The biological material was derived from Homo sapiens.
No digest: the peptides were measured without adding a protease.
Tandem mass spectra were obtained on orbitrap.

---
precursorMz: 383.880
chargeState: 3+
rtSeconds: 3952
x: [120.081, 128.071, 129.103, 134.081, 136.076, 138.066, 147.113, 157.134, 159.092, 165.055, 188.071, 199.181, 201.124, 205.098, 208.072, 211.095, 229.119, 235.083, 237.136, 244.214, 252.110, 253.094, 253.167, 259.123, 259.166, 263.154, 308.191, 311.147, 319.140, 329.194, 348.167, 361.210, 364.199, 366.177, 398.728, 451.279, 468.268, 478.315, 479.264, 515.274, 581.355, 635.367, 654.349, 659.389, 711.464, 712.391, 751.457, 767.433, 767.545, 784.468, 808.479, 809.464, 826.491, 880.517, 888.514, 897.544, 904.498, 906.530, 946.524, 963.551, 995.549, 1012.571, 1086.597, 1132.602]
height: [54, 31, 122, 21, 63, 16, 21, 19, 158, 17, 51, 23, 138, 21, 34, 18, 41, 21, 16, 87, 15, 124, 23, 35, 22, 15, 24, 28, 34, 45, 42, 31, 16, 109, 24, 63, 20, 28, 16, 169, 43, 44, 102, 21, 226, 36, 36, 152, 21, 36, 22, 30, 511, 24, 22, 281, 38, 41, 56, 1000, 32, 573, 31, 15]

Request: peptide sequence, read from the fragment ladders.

Taking the precursor at m/z 383.880 with its charge of 3+, we get a neutral mass of 1148.618 Da.

With water plus a proton (19.018) as the starting point, the y ladder from the C-terminus reads:
y1 205.098: +186.080 = W
y? 515.274: +310.176 = an unassigned stretch
y? 784.468: +269.194 = a gap that could be L/I + R
y? 897.544: +113.076 = L/I
y? 1012.571: +115.027 = D
From the final y ion to the full peptide (MH+): 137.05 = H

From the N-terminus, the b series, with one proton (1.007) as its origin:
b2 253.094: +252.087 = a gap that could be D + H
b3 366.177: +113.083 = L/I
b4 479.264: +113.087 = L/I
b5 635.367: +156.103 = R
b7 888.514: +253.147 = a gap that could be P + R
From the final b ion to the full peptide (MH+, water subtracted): 243.10 = a gap that could be D + Q, or E + N, or G + W

Given the precursor mass, the b ion at 888.514 and the y ion at 205.098 break bonds that are 57.02 apart: G

Putting the steps together: HDLLR[253.147 Da]GW. This is not a full sequence. L = Leu or Ile.

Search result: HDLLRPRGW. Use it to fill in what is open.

PR accounts for the 253.147 gap (calc. 253.154).
Its calculated mass is 1148.620 Da, and the precursor gives 1148.618.

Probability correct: 99%
Ion assignments:
159.092,immonium W
205.098,y1
235.083,b2-H2O
253.094,b2
348.167,b3-H2O
366.177,b3
479.264,b4
515.274,y4
635.367,b5
654.349,y5-NH3
767.433,y6-NH3
784.468,y6
880.517,y7-NH3
888.514,b7
897.544,y7
995.549,y8-NH3
1012.571,y8